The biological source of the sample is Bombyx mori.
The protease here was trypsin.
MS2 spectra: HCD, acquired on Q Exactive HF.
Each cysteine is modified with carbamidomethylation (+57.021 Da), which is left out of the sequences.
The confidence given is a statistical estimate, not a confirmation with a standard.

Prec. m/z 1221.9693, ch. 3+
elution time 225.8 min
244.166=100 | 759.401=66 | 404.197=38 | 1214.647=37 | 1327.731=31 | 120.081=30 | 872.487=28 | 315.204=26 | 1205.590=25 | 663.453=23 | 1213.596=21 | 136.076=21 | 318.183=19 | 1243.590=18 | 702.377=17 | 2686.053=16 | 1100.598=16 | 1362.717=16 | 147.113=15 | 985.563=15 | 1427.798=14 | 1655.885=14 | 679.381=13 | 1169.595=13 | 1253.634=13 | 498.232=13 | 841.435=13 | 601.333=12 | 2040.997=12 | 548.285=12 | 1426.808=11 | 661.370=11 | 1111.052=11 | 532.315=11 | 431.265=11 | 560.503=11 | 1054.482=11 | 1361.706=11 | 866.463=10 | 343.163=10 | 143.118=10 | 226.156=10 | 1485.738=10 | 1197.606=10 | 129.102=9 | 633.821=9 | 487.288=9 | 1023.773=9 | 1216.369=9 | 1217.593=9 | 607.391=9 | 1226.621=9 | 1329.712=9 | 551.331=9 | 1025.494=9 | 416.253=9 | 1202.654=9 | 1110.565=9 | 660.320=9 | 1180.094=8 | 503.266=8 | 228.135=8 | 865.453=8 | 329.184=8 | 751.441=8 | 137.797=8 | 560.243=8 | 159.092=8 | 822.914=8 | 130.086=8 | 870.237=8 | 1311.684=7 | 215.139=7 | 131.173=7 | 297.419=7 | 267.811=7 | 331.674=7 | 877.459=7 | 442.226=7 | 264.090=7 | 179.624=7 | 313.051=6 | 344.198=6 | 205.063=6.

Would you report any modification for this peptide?
None to report.

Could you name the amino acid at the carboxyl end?
K, lysine.

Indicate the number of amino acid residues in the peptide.
Residues: 33.

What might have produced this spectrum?
1) GIFLTFWCFALQTIYFGTAVLNDIIGTNATAPK	99%

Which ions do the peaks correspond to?
147.113: y1 | 244.166: y2 | 315.204: y3 | 416.253: y4 | 487.288: y5 | 601.333: y6 | 702.377: y7 | 759.401: y8 | 872.487: y9 | 985.563: y10 | 1100.598: y11 | 1214.647: y12 | 1327.731: y13 | 1426.808: y14 | 1655.885: y17 | 318.183: b3 | 431.265: b4 | 532.315: b5 | 679.381: b6 | 865.453: b7 | 1025.494: b8 | 1243.590: b10 | 129.102: y1-H2O | 130.086: y1-NH3 | 226.156: y2-H2O | 1197.606: y12-NH3 | 1202.654: y23-NH3++ | 1311.684: y25-NH3++ | 661.370: b6-H2O | 143.118: a2 | 215.139: LT internal | 228.135: LN internal | 329.184: GTAV internal | 343.163: LND internal | 548.285: LTFW internal | 120.081: imm(F) | 136.076: imm(Y) | 159.092: imm(W)

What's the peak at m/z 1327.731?
Peak m/z 1327.731 -> y13: the last 13 residues (LNDIIGTNATAPK), charge 1+.